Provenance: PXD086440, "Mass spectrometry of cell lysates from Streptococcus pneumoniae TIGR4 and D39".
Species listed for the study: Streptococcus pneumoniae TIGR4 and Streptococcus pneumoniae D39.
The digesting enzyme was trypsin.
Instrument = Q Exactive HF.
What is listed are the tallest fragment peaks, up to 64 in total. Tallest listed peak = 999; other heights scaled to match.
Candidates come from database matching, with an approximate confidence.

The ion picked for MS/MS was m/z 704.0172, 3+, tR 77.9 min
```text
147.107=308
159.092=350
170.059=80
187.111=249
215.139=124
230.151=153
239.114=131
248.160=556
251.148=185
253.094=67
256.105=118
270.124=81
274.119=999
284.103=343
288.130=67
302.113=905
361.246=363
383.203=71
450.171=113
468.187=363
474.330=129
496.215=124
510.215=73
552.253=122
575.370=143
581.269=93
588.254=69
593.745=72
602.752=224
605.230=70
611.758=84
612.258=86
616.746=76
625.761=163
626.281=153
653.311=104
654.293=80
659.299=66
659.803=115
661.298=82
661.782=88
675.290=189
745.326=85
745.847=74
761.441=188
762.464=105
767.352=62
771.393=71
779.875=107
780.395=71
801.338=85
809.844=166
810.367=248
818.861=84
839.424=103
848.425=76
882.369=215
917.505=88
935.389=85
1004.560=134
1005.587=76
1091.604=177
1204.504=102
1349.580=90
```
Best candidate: DWIHTNDHSSGVWTILTK - 99%
Modifications: none
Monoisotopic mass: 2109.0280 Da
Error: +0.9 ppm
Intensity explained: 64%
Bonds covered: 14 of 17
Fragment ions:
```text
147.107=308 n/a
159.092=350 imm W
170.059=80 n/a
187.111=249 n/a
215.139=124 int. TI
230.151=153 y2-H2O
239.114=131 int. HT
248.160=556 y2
251.148=185 int. IH
253.094=67 int. DH
256.105=118 n/a
270.124=81 int. WT-H2O
274.119=999 a2
284.103=343 b2-H2O
288.130=67 int. WT
302.113=905 b2
361.246=363 y3
383.203=71 n/a
450.171=113 n/a
468.187=363 n/a
474.330=129 y4
496.215=124 n/a
510.215=73 b8²⁺
552.253=122 b4
575.370=143 y5
581.269=93 n/a
588.254=69 b10-H2O²⁺
593.745=72 n/a
602.752=224 n/a
605.230=70 n/a
611.758=84 n/a
612.258=86 n/a
616.746=76 b11-H2O²⁺
625.761=163 b11²⁺
626.281=153 n/a
653.311=104 b5
654.293=80 n/a
659.299=66 n/a
659.803=115 n/a
661.298=82 n/a
661.782=88 n/a
675.290=189 b12²⁺
745.326=85 n/a
745.847=74 n/a
761.441=188 y6
762.464=105 n/a
767.352=62 b6
771.393=71 y14-NH3²⁺
779.875=107 n/a
780.395=71 n/a
801.338=85 n/a
809.844=166 b14-H2O²⁺
810.367=248 n/a
818.861=84 b14²⁺
839.424=103 y15-H2O²⁺
848.425=76 y15²⁺
882.369=215 b7
917.505=88 n/a
935.389=85 n/a
1004.560=134 y9
1005.587=76 n/a
1091.604=177 y10
1204.504=102 n/a
1349.580=90 b12
```